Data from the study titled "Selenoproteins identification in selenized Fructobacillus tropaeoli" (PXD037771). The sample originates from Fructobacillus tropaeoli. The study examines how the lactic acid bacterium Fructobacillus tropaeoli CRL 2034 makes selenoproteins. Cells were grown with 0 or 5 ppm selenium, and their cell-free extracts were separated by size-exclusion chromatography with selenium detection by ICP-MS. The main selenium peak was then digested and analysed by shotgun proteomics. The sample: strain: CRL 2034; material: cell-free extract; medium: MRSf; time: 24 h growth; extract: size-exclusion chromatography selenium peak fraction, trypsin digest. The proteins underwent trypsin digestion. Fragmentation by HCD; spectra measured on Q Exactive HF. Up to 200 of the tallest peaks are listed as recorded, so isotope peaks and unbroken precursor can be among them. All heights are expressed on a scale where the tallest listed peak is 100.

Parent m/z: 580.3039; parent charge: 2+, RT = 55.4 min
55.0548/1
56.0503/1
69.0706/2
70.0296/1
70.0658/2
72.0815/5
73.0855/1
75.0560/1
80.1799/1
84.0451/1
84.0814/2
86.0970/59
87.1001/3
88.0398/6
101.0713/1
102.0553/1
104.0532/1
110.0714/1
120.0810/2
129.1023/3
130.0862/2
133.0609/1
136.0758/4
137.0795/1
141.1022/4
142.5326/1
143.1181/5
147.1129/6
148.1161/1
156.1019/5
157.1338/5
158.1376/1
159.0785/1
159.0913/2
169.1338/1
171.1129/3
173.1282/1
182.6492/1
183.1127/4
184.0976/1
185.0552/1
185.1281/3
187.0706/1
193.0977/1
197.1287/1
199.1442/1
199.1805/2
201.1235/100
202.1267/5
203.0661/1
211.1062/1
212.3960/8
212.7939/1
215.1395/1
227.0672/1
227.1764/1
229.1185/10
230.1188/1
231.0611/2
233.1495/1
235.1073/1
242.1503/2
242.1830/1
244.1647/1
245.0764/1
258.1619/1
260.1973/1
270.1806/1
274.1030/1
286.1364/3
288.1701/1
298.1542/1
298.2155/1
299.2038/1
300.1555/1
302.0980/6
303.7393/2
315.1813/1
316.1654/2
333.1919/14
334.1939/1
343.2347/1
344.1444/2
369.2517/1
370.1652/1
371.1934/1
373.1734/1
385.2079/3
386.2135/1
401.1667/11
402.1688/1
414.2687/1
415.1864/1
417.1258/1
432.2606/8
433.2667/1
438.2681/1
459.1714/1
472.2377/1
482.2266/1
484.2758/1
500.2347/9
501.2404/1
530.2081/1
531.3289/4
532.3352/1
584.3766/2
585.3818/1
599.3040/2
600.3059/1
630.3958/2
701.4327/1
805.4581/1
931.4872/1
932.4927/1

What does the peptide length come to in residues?
Number of residues: 10.

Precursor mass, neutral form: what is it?
1158.593 Da, which is the difference m/z − 1.00728 multiplied by 2.

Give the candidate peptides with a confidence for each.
{"DIDDAVVVWK": 0.99}

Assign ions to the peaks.
y1 (147.11); y2 (333.19); y3 (432.26); y4 (531.33); y5 (630.40); y6 (701.43); y8 (931.49); b2 (229.12); b3 (344.14); b4 (459.17); b5 (530.21); y1-H2O (129.10); y1-NH3 (130.09); y2-H2O (315.18); y2-NH3 (316.17); b2-H2O (211.11); a1 (88.04); a2 (201.12); internal AV-CO (143.12); internal AV (171.11); internal DA (187.07); internal VV (199.14); internal DD-CO (203.07); internal DD (231.06); internal AVV (270.18); internal DDA (302.10); internal AVVV (369.25); internal DAVV (385.21); internal DDAV (401.17); imm(V) (72.08); imm(K-NH3) (84.08); imm(L/I) (86.10); imm(W) (159.09); imm(V) iso1 (73.09); imm(L/I) iso1 (87.10); y1 iso1 (148.12); a2 iso1 (202.13); y2 iso1 (334.19); internal DAVV iso1 (386.21); internal DDAV iso1 (402.17); y3 iso1 (433.27); y4 iso1 (532.34); y8 iso1 (932.49)

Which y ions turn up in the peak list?
y1, y2, y3, y4, y5, y6 and y8.

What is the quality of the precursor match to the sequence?
Error +1.0 ppm vs. calculated m/z 580.3033.